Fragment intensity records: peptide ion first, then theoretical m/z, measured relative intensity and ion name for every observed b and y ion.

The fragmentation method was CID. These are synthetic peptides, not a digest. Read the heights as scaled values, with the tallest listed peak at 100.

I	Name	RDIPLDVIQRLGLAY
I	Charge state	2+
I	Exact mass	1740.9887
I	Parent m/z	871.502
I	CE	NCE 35
MZ | relative abundance (%) | label
----- | ----- | -----
253.118 | 0.2 | y2
272.135 | 5.5 | b2
366.202 | 0.1 | y3
385.219 | 3.1 | b3
405.229 | 0.3 | b7²⁺
410.737 | 0.1 | y7²⁺
423.224 | 0.3 | y4
461.771 | 0.3 | b8²⁺
467.279 | 0.1 | y8²⁺
482.272 | 0.5 | b4
516.814 | 0.2 | y9²⁺
525.801 | 0.2 | b9²⁺
536.308 | 0.4 | y5
574.327 | 0.5 | y10²⁺
595.356 | 6.6 | b5
603.851 | 6.4 | b10²⁺
630.869 | 0.6 | y11²⁺
660.393 | 1.1 | b11²⁺
679.396 | 0.1 | y12²⁺
688.904 | 2.0 | b12²⁺
692.409 | 3.5 | y6
710.383 | 82.2 | b6
735.938 | 0.6 | y13²⁺
745.446 | 4.0 | b13²⁺
780.965 | 7.0 | b14²⁺
793.451 | 0.4 | y14²⁺
809.452 | 5.5 | b7
820.468 | 2.0 | y7
922.536 | 6.2 | b8
933.552 | 4.4 | y8
1032.620 | 100.0 | y9
1050.594 | 4.2 | b9
1147.647 | 4.9 | y10
1206.695 | 0.2 | b10
1260.731 | 1.3 | y11
1319.779 | 0.1 | b11
1357.784 | 13.8 | y12
1376.801 | 0.1 | b12
1470.868 | 16.7 | y13
1489.885 | 0.1 | b13
1560.922 | 0.1 | b14
1585.895 | 2.9 | y14

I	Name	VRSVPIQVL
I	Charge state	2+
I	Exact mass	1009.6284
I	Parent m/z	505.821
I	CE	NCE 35
MZ | relative abundance (%) | label
----- | ----- | -----
231.170 | 9.8 | y2
256.177 | 0.3 | b2
270.169 | 0.2 | b5²⁺
326.711 | 0.3 | b6²⁺
343.209 | 0.1 | b3
359.229 | 2.1 | y3
390.740 | 11.4 | b7²⁺
440.274 | 100.0 | b8²⁺
442.277 | 10.2 | b4
456.287 | 0.1 | y8²⁺
472.313 | 0.2 | y4
539.330 | 0.2 | b5
569.366 | 9.9 | y5
652.414 | 4.1 | b6
755.466 | 0.4 | y7
780.473 | 23.4 | b7
879.541 | 4.6 | b8

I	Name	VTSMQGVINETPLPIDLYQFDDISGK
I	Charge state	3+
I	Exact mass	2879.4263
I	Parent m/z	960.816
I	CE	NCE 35
MZ | relative abundance (%) | label
----- | ----- | -----
288.155 | 0.3 | b3
291.166 | 6.5 | y3
404.250 | 3.5 | y4
419.196 | 1.2 | b4
455.219 | 3.7 | y8²⁺
519.277 | 6.2 | y5
547.254 | 2.9 | b5
593.293 | 2.9 | y10²⁺
604.276 | 3.2 | b6
634.304 | 16.0 | y6
650.806 | 7.9 | y11²⁺
703.344 | 21.1 | b7
707.348 | 2.1 | y12²⁺
755.875 | 92.0 | y13²⁺
781.373 | 29.8 | y7
812.417 | 2.9 | y14²⁺
816.428 | 32.4 | b8
909.431 | 25.4 | y8
911.467 | 70.2 | y16²⁺
930.471 | 10.4 | b9
975.988 | 1.4 | y17²⁺
1033.010 | 87.2 | y18²⁺
1059.514 | 36.7 | b10
1072.495 | 29.4 | y9
1089.552 | 100.0 | y19²⁺
1160.562 | 33.6 | b11
1185.579 | 6.0 | y10
1231.626 | 10.5 | y22²⁺
1257.614 | 0.3 | b12
1297.146 | 14.8 | y23²⁺
1300.606 | 18.1 | y11
1340.662 | 5.9 | y24²⁺
1370.698 | 38.3 | b13
1391.186 | 0.3 | y25²⁺
1413.690 | 1.9 | y12
1510.742 | 26.2 | y13
1580.835 | 2.3 | b15
1695.862 | 1.0 | b16
1720.879 | 3.0 | y15
1808.946 | 1.5 | b17
1821.927 | 0.7 | y16

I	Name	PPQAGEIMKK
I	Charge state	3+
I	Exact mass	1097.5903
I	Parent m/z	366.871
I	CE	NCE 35
MZ | relative abundance (%) | label
----- | ----- | -----
138.108 | 0.1 | y2²⁺
147.113 | 6.4 | y1
195.113 | 3.9 | b2
203.628 | 3.7 | y3²⁺
260.170 | 58.9 | y4²⁺
275.208 | 8.7 | y2
323.171 | 8.8 | b3
324.691 | 6.2 | y5²⁺
353.202 | 4.8 | y6²⁺
388.720 | 7.4 | y7²⁺
394.208 | 15.2 | b4
406.248 | 59.4 | y3
451.230 | 18.2 | b5
452.750 | 8.9 | y8²⁺
476.750 | 2.7 | b9²⁺
501.276 | 100.0 | y9²⁺
519.332 | 27.6 | y4
580.273 | 65.0 | b6
648.375 | 3.6 | y5
693.357 | 8.3 | b7
705.396 | 3.0 | y6
776.433 | 4.6 | y7
824.397 | 4.5 | b8
904.492 | 0.1 | y8

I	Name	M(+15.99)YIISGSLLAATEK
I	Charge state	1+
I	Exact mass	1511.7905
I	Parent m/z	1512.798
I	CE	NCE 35
MZ | relative abundance (%) | label
----- | ----- | -----
424.190 | 1.4 | b3
448.240 | 3.5 | y4
519.277 | 27.9 | y5
537.274 | 6.9 | b4
624.306 | 5.9 | b5
632.361 | 34.6 | y6
681.328 | 2.6 | b6
745.445 | 15.7 | y7
768.360 | 15.0 | b7
832.477 | 17.6 | y8
881.444 | 19.7 | b8
889.499 | 40.9 | y9
976.531 | 100.0 | y10
994.528 | 32.0 | b9
1065.565 | 39.7 | b10
1089.615 | 57.8 | y11
1136.602 | 39.4 | b11
1202.699 | 38.5 | y12
1237.650 | 10.4 | b12
1365.762 | 6.5 | y13
1366.692 | 14.9 | b13

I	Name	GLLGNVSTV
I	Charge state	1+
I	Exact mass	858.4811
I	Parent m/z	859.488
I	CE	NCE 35
MZ | relative abundance (%) | label
----- | ----- | -----
284.197 | 1.6 | b3
306.166 | 2.7 | y3
341.218 | 2.8 | b4
405.234 | 1.1 | y4
455.261 | 9.9 | b5
519.277 | 15.9 | y5
554.330 | 100.0 | b6
576.299 | 20.1 | y6
641.362 | 36.4 | b7
689.383 | 79.8 | y7
742.409 | 55.1 | b8
802.467 | 0.5 | y8

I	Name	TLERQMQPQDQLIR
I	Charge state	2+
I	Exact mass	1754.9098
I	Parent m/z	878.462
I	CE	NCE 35
MZ | relative abundance (%) | label
----- | ----- | -----
288.203 | 1.9 | y2
344.182 | 1.4 | b3
401.287 | 2.4 | y3
435.246 | 1.6 | y7²⁺
444.224 | 1.2 | b7²⁺
499.275 | 1.4 | y8²⁺
500.283 | 7.6 | b4
529.346 | 87.9 | y4
614.293 | 1.1 | b10²⁺
628.341 | 0.6 | b5
628.824 | 0.6 | y10²⁺
644.373 | 6.2 | y5
678.322 | 6.6 | b11²⁺
706.875 | 34.8 | y11²⁺
759.382 | 4.7 | b6
771.396 | 6.6 | y12²⁺
772.431 | 2.9 | y6
791.406 | 3.0 | b13²⁺
827.938 | 0.4 | y13²⁺
869.484 | 85.7 | y7
887.440 | 23.7 | b7
984.493 | 0.9 | b8
997.543 | 3.5 | y8
1112.552 | 3.3 | b9
1128.583 | 9.4 | y9
1227.579 | 100.0 | b10
1256.642 | 8.7 | y10
1355.637 | 1.9 | b11
1412.743 | 0.6 | y11
1468.721 | 2.2 | b12
1581.805 | 8.3 | b13

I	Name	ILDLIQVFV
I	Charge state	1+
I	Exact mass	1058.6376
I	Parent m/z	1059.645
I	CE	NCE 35
MZ | relative abundance (%) | label
----- | ----- | -----
342.202 | 3.7 | b3
364.223 | 0.3 | y3
455.286 | 6.1 | b4
492.282 | 5.0 | y4
568.370 | 7.3 | b5
605.366 | 1.0 | y5
696.429 | 18.5 | b6
795.497 | 95.8 | b7
833.477 | 0.6 | y7
942.566 | 100.0 | b8
946.561 | 1.2 | y8

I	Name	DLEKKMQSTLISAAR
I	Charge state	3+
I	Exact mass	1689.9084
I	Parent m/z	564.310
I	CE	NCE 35
MZ | relative abundance (%) | label
----- | ----- | -----
159.100 | 0.1 | y3²⁺
175.119 | 4.4 | y1
229.118 | 15.4 | b2
246.156 | 2.8 | y2
259.158 | 1.9 | y5²⁺
315.700 | 1.5 | y6²⁺
317.193 | 8.7 | y3
358.161 | 5.7 | b3
366.224 | 1.0 | y7²⁺
373.199 | 2.0 | b6²⁺
404.225 | 65.4 | y4
437.229 | 3.4 | b7²⁺
473.769 | 5.4 | y9²⁺
486.256 | 3.8 | b4
517.309 | 100.0 | y5
531.268 | 7.4 | b9²⁺
539.290 | 5.4 | y10²⁺
587.810 | 11.9 | b10²⁺
603.337 | 17.6 | y11²⁺
614.351 | 5.5 | b5
630.393 | 50.7 | y6
644.352 | 9.3 | b11²⁺
667.385 | 37.1 | y12²⁺
687.869 | 5.8 | b12²⁺
723.387 | 21.8 | b13²⁺
731.441 | 37.5 | y7
731.906 | 37.5 | y13²⁺
745.391 | 5.4 | b6
788.448 | 1.1 | y14²⁺
818.473 | 18.4 | y8
873.450 | 4.4 | b7
946.532 | 8.3 | y9
960.482 | 2.4 | b8
1061.530 | 1.5 | b9
1077.572 | 2.0 | y10
1174.614 | 0.9 | b10
1205.667 | 0.4 | y11
1287.698 | 0.1 | b11
1333.762 | 0.1 | y12

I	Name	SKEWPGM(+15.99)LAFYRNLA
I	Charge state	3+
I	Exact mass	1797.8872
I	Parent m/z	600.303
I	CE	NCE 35
MZ | relative abundance (%) | label
----- | ----- | -----
203.139 | 1.6 | y2
216.134 | 2.2 | b2
237.145 | 2.4 | y4²⁺
266.132 | 0.4 | b4²⁺
317.182 | 3.8 | y3
343.169 | 1.7 | b6²⁺
345.177 | 2.7 | b3
392.211 | 18.3 | y6²⁺
416.687 | 9.0 | b7²⁺
427.730 | 6.2 | y7²⁺
473.229 | 39.9 | b8²⁺
473.283 | 39.9 | y4
484.272 | 10.4 | y8²⁺
508.747 | 74.5 | b9²⁺
531.256 | 26.5 | b4
557.789 | 12.4 | y9²⁺
582.281 | 77.1 | b10²⁺
586.300 | 23.2 | y10²⁺
628.309 | 3.3 | b5
634.826 | 41.2 | y11²⁺
636.346 | 47.5 | y5
663.813 | 13.9 | b11²⁺
685.330 | 3.3 | b6
727.866 | 9.3 | y12²⁺
741.864 | 12.5 | b12²⁺
783.415 | 100.0 | y6
792.387 | 9.2 | y13²⁺
798.885 | 89.3 | b13²⁺
832.366 | 6.2 | b7
854.452 | 15.4 | y7
855.427 | 68.1 | b14²⁺
856.435 | 31.8 | y14²⁺
945.450 | 4.3 | b8
967.536 | 4.1 | y8
1016.487 | 8.5 | b9
1114.571 | 0.6 | y9
1163.555 | 0.8 | b10
1171.593 | 0.3 | y10
1454.725 | 0.2 | y12

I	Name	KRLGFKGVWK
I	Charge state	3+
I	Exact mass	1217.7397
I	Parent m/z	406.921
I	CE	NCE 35
MZ | relative abundance (%) | label
----- | ----- | -----
143.105 | 1.5 | b2²⁺
147.113 | 16.5 | y1
167.100 | 0.3 | y2²⁺
228.158 | 1.5 | b4²⁺
245.145 | 2.5 | y4²⁺
285.203 | 2.6 | b2
301.692 | 7.2 | b5²⁺
309.192 | 13.0 | y5²⁺
333.192 | 21.7 | y2
365.740 | 81.1 | b6²⁺
382.726 | 7.1 | y6²⁺
394.250 | 4.8 | b7²⁺
398.287 | 16.6 | b3
411.237 | 0.9 | y7²⁺
432.261 | 6.0 | y3
443.785 | 19.4 | b8²⁺
455.309 | 4.0 | b4
467.779 | 5.2 | y8²⁺
489.282 | 100.0 | y4
536.824 | 80.2 | b9²⁺
545.830 | 70.2 | y9²⁺
602.377 | 22.5 | b5
617.377 | 4.6 | y5
730.472 | 2.2 | b6
764.445 | 0.2 | y6
787.494 | 1.0 | b7
886.562 | 1.5 | b8

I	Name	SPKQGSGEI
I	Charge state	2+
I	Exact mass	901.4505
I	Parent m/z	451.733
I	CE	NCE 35
MZ | relative abundance (%) | label
----- | ----- | -----
132.102 | 5.3 | y1
185.092 | 6.8 | b2
221.126 | 0.6 | b4²⁺
261.145 | 4.4 | y2
293.153 | 0.1 | b6²⁺
313.187 | 11.5 | b3
318.166 | 4.1 | y3
321.664 | 1.8 | b7²⁺
359.690 | 14.9 | y7²⁺
386.185 | 100.0 | b8²⁺
405.198 | 3.6 | y4
408.217 | 33.0 | y8²⁺
441.246 | 8.8 | b4
462.219 | 3.3 | y5
498.267 | 4.9 | b5
585.299 | 15.5 | b6
590.278 | 9.9 | y6
642.321 | 40.5 | b7
718.373 | 16.7 | y7
771.363 | 57.5 | b8
815.426 | 0.5 | y8